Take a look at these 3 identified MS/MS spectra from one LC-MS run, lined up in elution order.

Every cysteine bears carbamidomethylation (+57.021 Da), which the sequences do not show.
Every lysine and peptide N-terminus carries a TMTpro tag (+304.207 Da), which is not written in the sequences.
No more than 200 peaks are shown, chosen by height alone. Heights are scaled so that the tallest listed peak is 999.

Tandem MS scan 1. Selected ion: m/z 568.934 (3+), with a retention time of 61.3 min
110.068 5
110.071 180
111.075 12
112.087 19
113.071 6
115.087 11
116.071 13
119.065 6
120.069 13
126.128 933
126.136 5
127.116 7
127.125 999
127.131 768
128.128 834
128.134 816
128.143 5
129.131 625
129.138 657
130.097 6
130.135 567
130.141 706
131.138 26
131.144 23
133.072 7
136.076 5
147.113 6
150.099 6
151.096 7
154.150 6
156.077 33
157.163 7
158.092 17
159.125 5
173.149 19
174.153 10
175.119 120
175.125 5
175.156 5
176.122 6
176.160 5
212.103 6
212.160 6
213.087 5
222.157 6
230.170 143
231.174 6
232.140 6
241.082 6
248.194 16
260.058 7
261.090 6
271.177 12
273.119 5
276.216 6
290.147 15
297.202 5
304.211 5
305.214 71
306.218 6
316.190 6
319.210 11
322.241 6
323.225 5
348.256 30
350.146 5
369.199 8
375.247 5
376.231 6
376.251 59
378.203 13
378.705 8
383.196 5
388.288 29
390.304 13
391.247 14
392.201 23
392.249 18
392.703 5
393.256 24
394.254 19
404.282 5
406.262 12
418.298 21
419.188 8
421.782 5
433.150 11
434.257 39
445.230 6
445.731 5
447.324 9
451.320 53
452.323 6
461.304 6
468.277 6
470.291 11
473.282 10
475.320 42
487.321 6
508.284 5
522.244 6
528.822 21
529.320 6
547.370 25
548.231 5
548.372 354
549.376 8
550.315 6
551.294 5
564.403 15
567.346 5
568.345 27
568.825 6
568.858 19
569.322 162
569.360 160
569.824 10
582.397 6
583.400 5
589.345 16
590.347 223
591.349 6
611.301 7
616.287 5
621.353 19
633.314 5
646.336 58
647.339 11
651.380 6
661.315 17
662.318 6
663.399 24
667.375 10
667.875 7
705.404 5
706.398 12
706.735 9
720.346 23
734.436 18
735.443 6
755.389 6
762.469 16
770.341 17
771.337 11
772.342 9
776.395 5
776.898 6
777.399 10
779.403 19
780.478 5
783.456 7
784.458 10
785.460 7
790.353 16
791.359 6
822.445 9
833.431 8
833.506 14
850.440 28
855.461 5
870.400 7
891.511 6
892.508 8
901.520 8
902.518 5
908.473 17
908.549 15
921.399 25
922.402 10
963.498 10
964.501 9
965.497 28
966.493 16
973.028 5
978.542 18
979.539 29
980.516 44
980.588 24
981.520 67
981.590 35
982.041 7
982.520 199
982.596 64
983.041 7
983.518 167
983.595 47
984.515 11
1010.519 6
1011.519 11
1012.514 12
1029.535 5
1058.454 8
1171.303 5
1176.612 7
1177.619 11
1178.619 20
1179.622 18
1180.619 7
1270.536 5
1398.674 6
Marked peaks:
* 175.119 = y1
* 290.147 = y2
* 419.188 = y3
* 548.231 = y4
* 661.315 = y5
* 790.353 = y6
* 921.399 = y7
* 1058.454 = y8
* 1270.536 = y10
* 434.257 = b1
* 646.336 = b3
* 392.201 = b4²⁺
* 522.244 = b6²⁺
* 158.092 = y1-NH3
* 273.119 = y2-NH3
* 383.196 = b4-H2O²⁺
* 406.262 = a1
* 110.071 = imm. H
* 112.087 = imm. R-NH3
* 305.214 = cleaved tag
* 126.128 = tag reporter
* 126.136 = tag reporter
* 127.125 = tag reporter
* 127.131 = tag reporter
* 128.128 = tag reporter
* 128.134 = tag reporter
* 128.143 = tag reporter
* 129.131 = tag reporter
* 129.138 = tag reporter
* 130.135 = tag reporter
* 130.141 = tag reporter
* 131.138 = tag reporter
* 131.144 = tag reporter
* 111.075 = imm. H+i
* 176.122 = y1+i
* 306.218 = cleaved tag+i
* 392.703 = b4²⁺+i
* 647.339 = b3+i
* 662.318 = y5+i
* 791.359 = y6+i
* 922.402 = y7+i
Match: EPDHMELEEDR isolated at M+1
Est. probability: 85%
Alternative assignments: none of these, 15%
Explained intensity: 70%
Bonds covered: 9 of 10
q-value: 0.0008
Observed mass: 1703.780 Da (M+1 peak)

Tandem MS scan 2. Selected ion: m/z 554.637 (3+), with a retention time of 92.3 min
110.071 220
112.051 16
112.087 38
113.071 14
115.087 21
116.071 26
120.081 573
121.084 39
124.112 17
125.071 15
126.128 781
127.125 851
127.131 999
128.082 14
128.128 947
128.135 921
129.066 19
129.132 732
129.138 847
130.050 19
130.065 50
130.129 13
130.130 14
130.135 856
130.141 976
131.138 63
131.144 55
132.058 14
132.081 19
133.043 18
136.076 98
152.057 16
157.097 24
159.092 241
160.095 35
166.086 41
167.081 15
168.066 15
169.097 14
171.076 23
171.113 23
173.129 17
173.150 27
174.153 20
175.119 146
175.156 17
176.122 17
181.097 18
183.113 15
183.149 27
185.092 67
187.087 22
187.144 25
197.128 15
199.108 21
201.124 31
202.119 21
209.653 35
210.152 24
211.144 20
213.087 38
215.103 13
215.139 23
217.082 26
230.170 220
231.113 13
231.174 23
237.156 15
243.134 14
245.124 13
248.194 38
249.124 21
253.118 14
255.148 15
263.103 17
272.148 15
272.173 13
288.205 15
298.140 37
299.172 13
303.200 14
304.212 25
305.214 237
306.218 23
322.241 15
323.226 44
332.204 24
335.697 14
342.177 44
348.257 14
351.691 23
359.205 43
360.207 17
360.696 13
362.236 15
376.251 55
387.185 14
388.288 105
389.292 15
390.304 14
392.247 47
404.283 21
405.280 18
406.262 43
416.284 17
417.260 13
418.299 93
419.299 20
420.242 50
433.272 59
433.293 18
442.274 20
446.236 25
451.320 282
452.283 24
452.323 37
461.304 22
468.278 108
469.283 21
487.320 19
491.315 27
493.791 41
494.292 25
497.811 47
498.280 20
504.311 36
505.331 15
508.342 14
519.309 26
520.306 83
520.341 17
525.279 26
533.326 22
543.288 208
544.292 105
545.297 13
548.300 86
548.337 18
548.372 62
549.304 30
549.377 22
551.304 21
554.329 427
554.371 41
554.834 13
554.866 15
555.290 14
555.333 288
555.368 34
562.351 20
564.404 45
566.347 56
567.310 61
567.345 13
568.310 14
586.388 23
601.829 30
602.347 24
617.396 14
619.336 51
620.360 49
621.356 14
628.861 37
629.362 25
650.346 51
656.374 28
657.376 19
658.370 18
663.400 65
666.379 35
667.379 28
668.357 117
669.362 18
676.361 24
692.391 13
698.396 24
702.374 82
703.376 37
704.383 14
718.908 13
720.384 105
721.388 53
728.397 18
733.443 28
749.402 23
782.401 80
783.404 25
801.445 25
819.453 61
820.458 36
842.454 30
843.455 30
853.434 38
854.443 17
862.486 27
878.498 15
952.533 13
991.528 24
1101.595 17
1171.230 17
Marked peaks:
* 175.119 = y1
* 359.205 = y3
* 446.236 = y4
* 543.288 = y5
* 272.148 = y5²⁺
* 656.374 = y6
* 842.454 = y7
* 433.272 = b1
* 548.300 = b2
* 619.336 = b3
* 720.384 = b4
* 819.453 = b5
* 245.124 = y2-NH3
* 342.177 = y3-NH3
* 525.279 = y5-H2O
* 702.374 = b4-H2O
* 801.445 = b5-H2O
* 1101.595 = b7-NH3
* 405.280 = a1
* 520.306 = a2
* 692.391 = a4
* 387.185 = DATV internal
* 112.087 = imm. R-NH3
* 159.092 = imm. W
* 305.214 = cleaved tag
* 126.128 = tag reporter
* 127.125 = tag reporter
* 127.131 = tag reporter
* 128.128 = tag reporter
* 128.135 = tag reporter
* 129.132 = tag reporter
* 129.138 = tag reporter
* 130.129 = tag reporter
* 130.130 = tag reporter
* 130.135 = tag reporter
* 130.141 = tag reporter
* 131.138 = tag reporter
* 131.144 = tag reporter
* 160.095 = imm. W+i
* 176.122 = y1+i
* 306.218 = cleaved tag+i
* 360.207 = y3+i
* 544.292 = y5+i
* 545.297 = y5+2i
* 549.304 = b2+i
* 657.376 = y6+i
* 703.376 = b4-H2O+i
* 704.383 = b4-H2O+2i
* 721.388 = b4+i
* 820.458 = b5+i
* 843.455 = y7+i
Match: QDATVWIPSPSR isolated at M+1
Est. probability: 99%
Explained intensity: 63%
Bonds covered: 10 of 11
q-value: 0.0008
Observed mass: 1660.889 Da (M+1 peak)

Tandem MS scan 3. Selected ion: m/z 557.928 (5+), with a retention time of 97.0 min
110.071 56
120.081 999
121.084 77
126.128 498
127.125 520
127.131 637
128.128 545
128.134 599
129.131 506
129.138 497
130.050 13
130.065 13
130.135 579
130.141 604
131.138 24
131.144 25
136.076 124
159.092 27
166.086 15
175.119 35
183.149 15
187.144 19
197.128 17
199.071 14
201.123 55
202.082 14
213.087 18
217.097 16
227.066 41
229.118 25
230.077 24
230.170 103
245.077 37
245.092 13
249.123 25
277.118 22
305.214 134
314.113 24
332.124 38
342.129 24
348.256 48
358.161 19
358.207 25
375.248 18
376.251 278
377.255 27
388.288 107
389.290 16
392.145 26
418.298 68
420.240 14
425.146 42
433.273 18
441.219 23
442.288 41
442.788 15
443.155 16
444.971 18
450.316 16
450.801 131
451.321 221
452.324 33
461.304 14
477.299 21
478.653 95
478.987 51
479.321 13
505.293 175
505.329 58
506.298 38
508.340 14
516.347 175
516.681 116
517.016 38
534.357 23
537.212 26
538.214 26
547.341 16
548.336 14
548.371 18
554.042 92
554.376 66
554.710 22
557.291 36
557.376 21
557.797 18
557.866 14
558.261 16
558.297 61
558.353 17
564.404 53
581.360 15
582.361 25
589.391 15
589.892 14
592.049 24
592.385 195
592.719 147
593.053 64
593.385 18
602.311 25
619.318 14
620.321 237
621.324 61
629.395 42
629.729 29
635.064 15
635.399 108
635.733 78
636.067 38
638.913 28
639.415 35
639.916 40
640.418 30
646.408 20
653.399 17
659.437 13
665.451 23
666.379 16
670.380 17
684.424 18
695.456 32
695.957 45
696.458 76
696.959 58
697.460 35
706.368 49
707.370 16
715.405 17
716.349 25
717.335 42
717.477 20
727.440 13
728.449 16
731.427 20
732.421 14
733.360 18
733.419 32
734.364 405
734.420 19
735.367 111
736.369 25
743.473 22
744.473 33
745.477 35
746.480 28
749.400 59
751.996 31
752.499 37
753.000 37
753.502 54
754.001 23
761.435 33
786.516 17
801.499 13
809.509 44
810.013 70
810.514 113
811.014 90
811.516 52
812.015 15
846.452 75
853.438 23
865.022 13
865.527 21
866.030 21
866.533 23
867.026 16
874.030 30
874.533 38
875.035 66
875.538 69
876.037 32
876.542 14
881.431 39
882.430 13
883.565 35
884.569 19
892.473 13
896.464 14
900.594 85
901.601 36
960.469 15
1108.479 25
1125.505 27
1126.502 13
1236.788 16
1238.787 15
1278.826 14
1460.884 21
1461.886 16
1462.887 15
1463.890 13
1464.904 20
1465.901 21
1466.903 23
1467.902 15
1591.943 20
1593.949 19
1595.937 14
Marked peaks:
* 451.321 = y1
* 900.594 = y5
* 450.801 = y5²⁺
* 444.971 = y6³⁺
* 717.477 = y7²⁺
* 478.653 = y7³⁺
* 516.347 = y8³⁺
* 554.042 = y9³⁺
* 592.385 = y10³⁺
* 635.399 = y11³⁺
* 684.424 = y12³⁺
* 376.251 = b1
* 505.293 = b2
* 620.321 = b3
* 734.364 = b4
* 881.431 = b5
* 1125.505 = b7
* 786.516 = y4-NH3
* 883.565 = y5-NH3
* 442.288 = y5-NH3²⁺
* 602.311 = b3-H2O
* 716.349 = b4-H2O
* 717.335 = b4-NH3
* 1108.479 = b7-NH3
* 348.256 = a1
* 477.299 = a2
* 706.368 = a4
* 853.438 = a5
* 197.128 = PV internal
* 201.123 = DI-CO internal
* 202.082 = DN-CO internal
* 227.066 = ED-H2O internal
* 229.118 = DI internal
* 230.077 = DN internal
* 245.077 = ED internal
* 249.123 = FE-CO internal
* 277.118 = FE internal
* 358.161 = EDI internal
* 392.145 = FED internal
* 534.357 = TK internal
* 120.081 = imm. F
* 305.214 = cleaved tag
* 126.128 = tag reporter
* 127.125 = tag reporter
* 127.131 = tag reporter
* 128.128 = tag reporter
* 128.134 = tag reporter
* 129.131 = tag reporter
* 129.138 = tag reporter
* 130.135 = tag reporter
* 130.141 = tag reporter
* 131.138 = tag reporter
* 131.144 = tag reporter
* 121.084 = imm. F+i
* 377.255 = b1+i
* 442.788 = y5-NH3²⁺+i
* 452.324 = y1+i
* 478.987 = y7³⁺+i
* 479.321 = y7³⁺+2i
* 506.298 = b2+i
* 516.681 = y8³⁺+i
* 517.016 = y8³⁺+2i
* 554.376 = y9³⁺+i
* 554.710 = y9³⁺+2i
* 592.719 = y10³⁺+i
* 593.053 = y10³⁺+2i
* 593.385 = y10³⁺+3i
* 621.324 = b3+i
* 635.733 = y11³⁺+i
* 636.067 = y11³⁺+2i
* 707.370 = a4+i
* 735.367 = b4+i
* 736.369 = b4+2i
* 882.430 = b5+i
* 884.569 = y5-NH3+i
* 901.601 = y5+i
* 1126.502 = b7+i
Match: AEDNFEDIITKPPVRK isolated at M+1
Est. probability: 99%
Explained intensity: 74%
Bonds covered: 12 of 15
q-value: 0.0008
Observed mass: 2784.604 Da (M+1 peak)

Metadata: Sample origin: Homo sapiens. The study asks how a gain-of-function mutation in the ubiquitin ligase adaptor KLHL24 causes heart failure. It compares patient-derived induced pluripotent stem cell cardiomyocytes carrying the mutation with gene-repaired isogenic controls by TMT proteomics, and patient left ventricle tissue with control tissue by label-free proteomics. Digestion was done with trypsin. The fragmentation method was HCD, and the measurements were made on Orbitrap Exploris 480.